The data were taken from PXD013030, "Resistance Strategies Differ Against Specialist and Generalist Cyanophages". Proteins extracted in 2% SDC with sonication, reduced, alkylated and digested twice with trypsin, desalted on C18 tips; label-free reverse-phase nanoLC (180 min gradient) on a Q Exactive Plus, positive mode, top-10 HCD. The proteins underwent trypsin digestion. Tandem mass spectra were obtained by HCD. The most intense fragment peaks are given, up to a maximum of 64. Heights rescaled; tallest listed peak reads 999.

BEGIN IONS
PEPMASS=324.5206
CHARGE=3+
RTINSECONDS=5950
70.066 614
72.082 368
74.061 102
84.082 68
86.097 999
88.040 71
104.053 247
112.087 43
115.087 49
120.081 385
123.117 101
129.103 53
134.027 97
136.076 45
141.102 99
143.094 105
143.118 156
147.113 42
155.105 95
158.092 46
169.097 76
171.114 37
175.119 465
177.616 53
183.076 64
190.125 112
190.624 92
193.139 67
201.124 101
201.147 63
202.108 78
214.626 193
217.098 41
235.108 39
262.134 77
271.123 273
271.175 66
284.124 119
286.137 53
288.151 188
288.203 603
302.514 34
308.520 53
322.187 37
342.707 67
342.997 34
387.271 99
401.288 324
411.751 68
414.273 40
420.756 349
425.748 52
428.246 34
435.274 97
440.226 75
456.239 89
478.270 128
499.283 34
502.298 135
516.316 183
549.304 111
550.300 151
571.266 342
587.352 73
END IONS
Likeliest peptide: MRPADLIR (almost certain, 99%)
Modified residues: none | Explained intensity: 61% | Bonds covered: 7 of 7 | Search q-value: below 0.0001 | Neutral mass: 970.540 Da | Residues the ladder does not order: none
Assigned peaks:
m/z 175.119: y1 +R
m/z 288.203: y2 +I
m/z 401.288: y3 +L
m/z 201.147: y3 2+
m/z 516.316: y4 +D
m/z 587.352: y5 +A
m/z 342.707: y6 2+ +P
m/z 420.756: y7 2+ +R
m/z 288.151: b2 +MR
m/z 456.239: b4 +PA
m/z 571.266: b5 +D
m/z 286.137: b5 2+
m/z 158.092: y1-NH3
m/z 271.175: y2-NH3
m/z 411.751: y7-H2O 2+
m/z 271.123: b2-NH3
m/z 428.246: a4
m/z 141.102: int PA-CO
m/z 169.097: int PA
m/z 284.124: int PAD
m/z 440.226: int RPAD
m/z 70.066: immonium P
m/z 86.097: immonium L/I
m/z 88.040: immonium D
m/z 104.053: immonium M
m/z 112.087: immonium R-NH3